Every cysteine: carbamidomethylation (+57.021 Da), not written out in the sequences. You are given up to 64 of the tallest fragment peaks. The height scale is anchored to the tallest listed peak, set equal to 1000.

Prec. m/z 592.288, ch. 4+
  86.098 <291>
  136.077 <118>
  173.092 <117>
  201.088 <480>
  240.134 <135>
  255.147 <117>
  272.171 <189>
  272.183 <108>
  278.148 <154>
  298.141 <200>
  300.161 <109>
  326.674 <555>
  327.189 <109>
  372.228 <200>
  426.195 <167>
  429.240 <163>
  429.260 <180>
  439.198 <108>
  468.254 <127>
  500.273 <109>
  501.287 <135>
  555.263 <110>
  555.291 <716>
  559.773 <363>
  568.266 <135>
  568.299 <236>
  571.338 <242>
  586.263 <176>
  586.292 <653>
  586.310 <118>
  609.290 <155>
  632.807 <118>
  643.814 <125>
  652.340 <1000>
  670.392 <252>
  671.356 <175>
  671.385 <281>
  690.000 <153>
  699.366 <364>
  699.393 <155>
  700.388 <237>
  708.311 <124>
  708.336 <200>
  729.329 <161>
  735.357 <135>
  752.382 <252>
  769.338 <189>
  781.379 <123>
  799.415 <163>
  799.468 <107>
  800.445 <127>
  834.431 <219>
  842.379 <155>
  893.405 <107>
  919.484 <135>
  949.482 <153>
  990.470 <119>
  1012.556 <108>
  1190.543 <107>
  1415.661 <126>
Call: AEVPGATGGDSPHLQPAEPPGEPR
Confidence: 90%
Modified residues: none
Chemical formula: C101H156N30O36
Calculated monoisotopic mass: 2365.1299 Da
Intensity explained: 34%
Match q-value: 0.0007
Organism: Homo sapiens
Residues the ladder does not order: A1-E2, P4-Q15, P16-A17, P20-E22, P23-R24
Labelled peaks:
  86.098 <291> (imm L/I)
  136.077 <118> (unassigned)
  173.092 <117> (a2)
  201.088 <480> (b2)
  240.134 <135> (unassigned)
  255.147 <117> (y2-NH3)
  272.171 <189> (y2)
  272.183 <108> (unassigned)
  278.148 <154> (y5++)
  298.141 <200> (internal-PAE)
  300.161 <109> (b3)
  326.674 <555> (y6++)
  327.189 <109> (unassigned)
  372.228 <200> (unassigned)
  426.195 <167> (unassigned)
  429.240 <163> (unassigned)
  429.260 <180> (unassigned)
  439.198 <108> (unassigned)
  468.254 <127> (unassigned)
  500.273 <109> (unassigned)
  501.287 <135> (unassigned)
  555.263 <110> (unassigned)
  555.291 <716> (y5)
  559.773 <363> (unassigned)
  568.266 <135> (unassigned)
  568.299 <236> (unassigned)
  571.338 <242> (unassigned)
  586.263 <176> (unassigned)
  586.292 <653> (unassigned)
  586.310 <118> (unassigned)
  609.290 <155> (unassigned)
  632.807 <118> (unassigned)
  643.814 <125> (unassigned)
  652.340 <1000> (y6)
  670.392 <252> (unassigned)
  671.356 <175> (unassigned)
  671.385 <281> (unassigned)
  690.000 <153> (unassigned)
  699.366 <364> (unassigned)
  699.393 <155> (unassigned)
  700.388 <237> (unassigned)
  708.311 <124> (unassigned)
  708.336 <200> (unassigned)
  729.329 <161> (unassigned)
  735.357 <135> (unassigned)
  752.382 <252> (unassigned)
  769.338 <189> (unassigned)
  781.379 <123> (y7)
  799.415 <163> (unassigned)
  799.468 <107> (unassigned)
  800.445 <127> (unassigned)
  834.431 <219> (unassigned)
  842.379 <155> (unassigned)
  893.405 <107> (unassigned)
  919.484 <135> (unassigned)
  949.482 <153> (y9)
  990.470 <119> (unassigned)
  1012.556 <108> (unassigned)
  1190.543 <107> (unassigned)
  1415.661 <126> (unassigned)

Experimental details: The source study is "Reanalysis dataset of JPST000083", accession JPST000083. Sample from Homo sapiens. Recorded for this sample: strain: 414C2 induced pluripotent stem cell line; material: cells. Enzymatic digestion was performed using trypsin. Run on TripleTOF 5600.